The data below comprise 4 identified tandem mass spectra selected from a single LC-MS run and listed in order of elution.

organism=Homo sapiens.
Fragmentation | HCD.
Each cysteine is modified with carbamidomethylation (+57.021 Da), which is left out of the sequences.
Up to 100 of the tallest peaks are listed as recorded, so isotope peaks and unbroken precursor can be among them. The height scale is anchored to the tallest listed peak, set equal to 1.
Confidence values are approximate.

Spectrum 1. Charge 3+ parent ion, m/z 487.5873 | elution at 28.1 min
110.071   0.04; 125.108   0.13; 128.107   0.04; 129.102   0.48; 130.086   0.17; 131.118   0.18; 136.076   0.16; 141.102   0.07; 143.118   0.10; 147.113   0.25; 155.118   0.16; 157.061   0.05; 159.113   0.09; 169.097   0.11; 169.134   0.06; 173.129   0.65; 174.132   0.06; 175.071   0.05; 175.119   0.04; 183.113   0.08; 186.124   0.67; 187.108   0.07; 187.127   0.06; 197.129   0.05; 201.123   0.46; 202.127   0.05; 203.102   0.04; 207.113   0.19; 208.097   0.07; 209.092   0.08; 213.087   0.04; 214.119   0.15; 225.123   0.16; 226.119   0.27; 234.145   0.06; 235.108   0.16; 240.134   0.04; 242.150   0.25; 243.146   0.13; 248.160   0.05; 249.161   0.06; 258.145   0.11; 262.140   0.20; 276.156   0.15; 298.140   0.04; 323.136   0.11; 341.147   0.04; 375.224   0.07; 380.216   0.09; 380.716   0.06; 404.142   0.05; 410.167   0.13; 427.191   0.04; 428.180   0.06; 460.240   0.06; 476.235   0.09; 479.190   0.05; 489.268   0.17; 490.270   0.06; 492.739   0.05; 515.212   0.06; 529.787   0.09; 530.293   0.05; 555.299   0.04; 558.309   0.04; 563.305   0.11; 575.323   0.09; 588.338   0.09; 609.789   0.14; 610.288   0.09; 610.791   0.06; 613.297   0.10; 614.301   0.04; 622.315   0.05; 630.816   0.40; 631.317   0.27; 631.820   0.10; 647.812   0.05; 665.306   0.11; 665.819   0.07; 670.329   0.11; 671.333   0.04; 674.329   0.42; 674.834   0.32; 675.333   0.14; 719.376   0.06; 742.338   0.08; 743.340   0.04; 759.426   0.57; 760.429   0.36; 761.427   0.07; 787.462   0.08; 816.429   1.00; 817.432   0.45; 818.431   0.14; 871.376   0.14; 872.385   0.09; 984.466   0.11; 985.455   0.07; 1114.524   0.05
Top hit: LSSDNKPMVNLDK
Confidence: almost certain
Theoretical neutral mass: 1459.7341 Da | Precursor error: +4.1 ppm
Fragment ions: 129.102: y1-H2O, 130.086: y1-NH3, 147.113: y1, 173.129: a2, 174.132: a2+i, 183.113: b2-H2O, 201.123: b2, 202.127: b2+i, 262.140: y2, 375.224: y3, 404.142: internal SSDN, 489.268: y4, 490.270: y4+i, 529.787: y9²⁺, 530.293: y9²⁺+i, 555.299: internal PMVNL, 588.338: y5, 630.816: y11²⁺, 631.317: y11²⁺+i, 631.820: y11²⁺+2i, 665.819: y12-NH3²⁺, 674.329: y12²⁺, 674.834: y12²⁺+i, 675.333: y12²⁺+2i, 719.376: y6, 816.429: y7, 817.432: y7+i, 818.431: y7+2i

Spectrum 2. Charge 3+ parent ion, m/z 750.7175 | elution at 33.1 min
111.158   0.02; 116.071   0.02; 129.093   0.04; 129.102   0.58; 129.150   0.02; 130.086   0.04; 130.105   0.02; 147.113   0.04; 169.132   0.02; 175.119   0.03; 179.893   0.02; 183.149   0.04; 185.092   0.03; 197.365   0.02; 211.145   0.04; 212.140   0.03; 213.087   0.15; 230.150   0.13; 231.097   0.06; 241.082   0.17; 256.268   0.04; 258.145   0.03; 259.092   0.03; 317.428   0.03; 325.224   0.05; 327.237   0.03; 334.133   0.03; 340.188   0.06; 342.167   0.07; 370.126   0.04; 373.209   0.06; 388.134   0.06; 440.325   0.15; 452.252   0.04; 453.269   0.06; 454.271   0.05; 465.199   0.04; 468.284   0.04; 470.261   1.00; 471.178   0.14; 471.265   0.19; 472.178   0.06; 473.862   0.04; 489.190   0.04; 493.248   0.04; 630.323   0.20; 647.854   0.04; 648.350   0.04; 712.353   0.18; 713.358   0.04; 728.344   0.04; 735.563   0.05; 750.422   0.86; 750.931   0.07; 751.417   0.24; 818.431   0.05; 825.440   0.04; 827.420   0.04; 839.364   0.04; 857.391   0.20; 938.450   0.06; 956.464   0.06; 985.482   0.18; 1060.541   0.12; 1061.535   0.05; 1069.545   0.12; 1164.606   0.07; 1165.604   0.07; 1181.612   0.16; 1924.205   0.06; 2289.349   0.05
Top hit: EEETKPIELPVKEEEPPEK
Confidence: almost certain
Theoretical neutral mass: 2249.1315 Da | Precursor error: -0.4 ppm
Fragment ions: 129.102: y1-H2O, 130.086: y1-NH3, 130.105: y1-H2O+i, 147.113: y1, 183.149: internal PI-CO, 211.145: internal PI, 212.140: internal TK-H2O, 230.150: internal TK, 231.097: a2, 241.082: b2-H2O, 258.145: y2-H2O, 259.092: b2, 325.224: internal PVK, 340.188: internal PIE, 370.126: b3-H2O, 373.209: y3, 388.134: b3, 452.252: y4-H2O, 453.269: internal PIEL, 468.284: internal KPIE, 470.261: y4, 471.178: b4-H2O, 471.265: y4+i, 472.178: b4-H2O+i, 489.190: b4, 493.248: y8²⁺, 647.854: y11²⁺, 648.350: y11²⁺+i, 712.353: internal PVKEEE, 713.358: internal PVKEEE+i, 728.344: y6, 827.420: b7, 839.364: y7-H2O, 857.391: y7, 938.450: b8-H2O, 956.464: b8, 985.482: y8, 1069.545: b9, 1181.612: y10

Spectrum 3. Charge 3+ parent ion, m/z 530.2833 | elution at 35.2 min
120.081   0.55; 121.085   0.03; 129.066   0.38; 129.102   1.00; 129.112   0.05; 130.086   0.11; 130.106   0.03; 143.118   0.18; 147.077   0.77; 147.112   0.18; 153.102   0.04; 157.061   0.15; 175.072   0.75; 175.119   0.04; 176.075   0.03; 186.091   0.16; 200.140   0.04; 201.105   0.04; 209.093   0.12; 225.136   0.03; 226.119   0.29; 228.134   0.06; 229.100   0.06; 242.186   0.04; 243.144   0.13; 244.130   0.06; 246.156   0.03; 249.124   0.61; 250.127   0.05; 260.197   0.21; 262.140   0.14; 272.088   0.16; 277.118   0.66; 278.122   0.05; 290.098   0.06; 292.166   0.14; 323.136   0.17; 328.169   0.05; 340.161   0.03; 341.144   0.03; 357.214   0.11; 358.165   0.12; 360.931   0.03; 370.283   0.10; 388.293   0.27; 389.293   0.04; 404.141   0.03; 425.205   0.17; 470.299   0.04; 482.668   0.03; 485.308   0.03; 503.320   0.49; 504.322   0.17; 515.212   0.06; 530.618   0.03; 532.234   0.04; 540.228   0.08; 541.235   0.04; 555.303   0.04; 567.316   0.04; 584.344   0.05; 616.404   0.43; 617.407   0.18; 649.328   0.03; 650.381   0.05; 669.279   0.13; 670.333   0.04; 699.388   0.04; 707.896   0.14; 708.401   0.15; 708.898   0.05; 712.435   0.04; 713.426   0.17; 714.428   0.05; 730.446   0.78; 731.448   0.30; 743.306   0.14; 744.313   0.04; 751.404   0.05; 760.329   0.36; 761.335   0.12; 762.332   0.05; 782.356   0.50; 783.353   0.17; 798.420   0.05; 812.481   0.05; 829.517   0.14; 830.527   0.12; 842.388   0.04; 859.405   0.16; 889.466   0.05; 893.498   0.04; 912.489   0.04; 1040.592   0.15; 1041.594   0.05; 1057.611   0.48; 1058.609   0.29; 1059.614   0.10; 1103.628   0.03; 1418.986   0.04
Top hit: SSDNKPMVNLDKLK
Confidence: almost certain
Theoretical neutral mass: 1587.8290 Da | Precursor error: -0.6 ppm
Fragment ions: 129.102: y1-H2O, 130.086: y1-NH3, 130.106: y1-H2O+i, 147.077: a2, 147.112: y1, 157.061: b2-H2O, 175.072: b2, 176.075: b2+i, 200.140: internal NL-CO, 201.105: internal PM-CO, 228.134: internal NL, 229.100: internal PM, 242.186: y2-H2O, 243.144: internal NK, 244.130: internal DK, 260.197: y2, 272.088: b3-H2O, 290.098: b3, 328.169: internal PMV, 357.214: y6-NH3²⁺, 370.283: y3-H2O, 388.293: y3, 389.293: y3+i, 404.141: b4, 470.299: internal LDKL, 485.308: y4-H2O, 503.320: y4, 504.322: y4+i, 515.212: b5-NH3, 532.234: b5, 584.344: y10-H2O²⁺, 616.404: y5, 617.407: y5+i, 650.381: y11²⁺, 707.896: y12²⁺, 708.401: y12²⁺+i, 708.898: y12²⁺+2i, 712.435: y6-H2O, 713.426: y6-NH3, 714.428: y6-NH3+i, 730.446: y6, 731.448: y6+i, 743.306: b7-NH3, 744.313: b7-NH3+i, 751.404: y13²⁺, 760.329: b7, 761.335: b7+i, 762.332: b7+2i, 812.481: y7-NH3, 829.517: y7, 830.527: y7+i, 859.405: b8, 1040.592: y9-NH3, 1041.594: y9-NH3+i, 1057.611: y9, 1058.609: y9+i, 1059.614: y9+2i

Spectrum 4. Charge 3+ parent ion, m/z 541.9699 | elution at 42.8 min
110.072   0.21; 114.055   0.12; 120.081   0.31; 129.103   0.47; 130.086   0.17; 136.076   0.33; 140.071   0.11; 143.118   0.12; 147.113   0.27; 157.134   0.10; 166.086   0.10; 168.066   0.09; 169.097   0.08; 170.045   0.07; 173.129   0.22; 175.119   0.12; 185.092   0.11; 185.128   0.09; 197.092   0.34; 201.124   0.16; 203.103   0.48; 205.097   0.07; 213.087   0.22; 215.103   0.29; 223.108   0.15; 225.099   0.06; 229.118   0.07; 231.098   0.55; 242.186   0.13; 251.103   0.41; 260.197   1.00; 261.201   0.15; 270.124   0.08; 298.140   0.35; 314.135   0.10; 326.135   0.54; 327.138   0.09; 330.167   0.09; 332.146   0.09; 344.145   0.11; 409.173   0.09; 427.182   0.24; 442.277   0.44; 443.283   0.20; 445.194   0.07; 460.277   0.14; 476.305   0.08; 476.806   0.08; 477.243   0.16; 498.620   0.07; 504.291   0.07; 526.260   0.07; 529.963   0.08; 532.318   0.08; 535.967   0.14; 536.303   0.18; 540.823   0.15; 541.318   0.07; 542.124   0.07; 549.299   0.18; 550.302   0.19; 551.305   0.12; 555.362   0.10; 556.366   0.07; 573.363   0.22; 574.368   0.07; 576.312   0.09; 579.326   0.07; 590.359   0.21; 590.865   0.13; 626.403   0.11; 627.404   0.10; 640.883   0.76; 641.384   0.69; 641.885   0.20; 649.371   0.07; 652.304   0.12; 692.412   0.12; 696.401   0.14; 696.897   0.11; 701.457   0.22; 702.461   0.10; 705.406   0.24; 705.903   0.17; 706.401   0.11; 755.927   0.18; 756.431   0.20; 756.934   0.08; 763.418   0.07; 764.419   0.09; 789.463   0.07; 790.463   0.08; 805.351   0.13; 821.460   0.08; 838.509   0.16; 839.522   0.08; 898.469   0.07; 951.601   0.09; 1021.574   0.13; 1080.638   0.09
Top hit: [Acetyl]-ATETVELHKLKLAE
Confidence: almost certain
Theoretical neutral mass: 1622.8879 Da | Precursor error: -0.0 ppm
Fragment ions: 110.072: H immonium, 114.055: b1, 197.092: b2-H2O, 215.103: b2, 314.135: internal TET-H2O, 326.135: b3-H2O, 327.138: b3-H2O+i, 330.167: internal ETV, 332.146: internal TET, 344.145: b3, 427.182: b4-H2O, 445.194: b4, 460.277: y4, 476.305: y8²⁺, 476.806: y8²⁺+i, 504.291: y13³⁺, 532.318: y9-NH3²⁺, 535.967: precursor-H2O³⁺, 536.303: precursor-NH3³⁺, 573.363: y5, 574.368: y5+i, 590.359: y10²⁺, 590.865: y10²⁺+i, 640.883: y11²⁺, 641.384: y11²⁺+i, 641.885: y11²⁺+2i, 696.401: y12-H2O²⁺, 696.897: y12-H2O²⁺+i, 701.457: y6, 702.461: y6+i, 705.406: y12²⁺, 705.903: y12²⁺+i, 706.401: y12²⁺+2i, 755.927: y13²⁺, 756.431: y13²⁺+i, 756.934: y13²⁺+2i, 838.509: y7, 951.601: y8, 1080.638: y9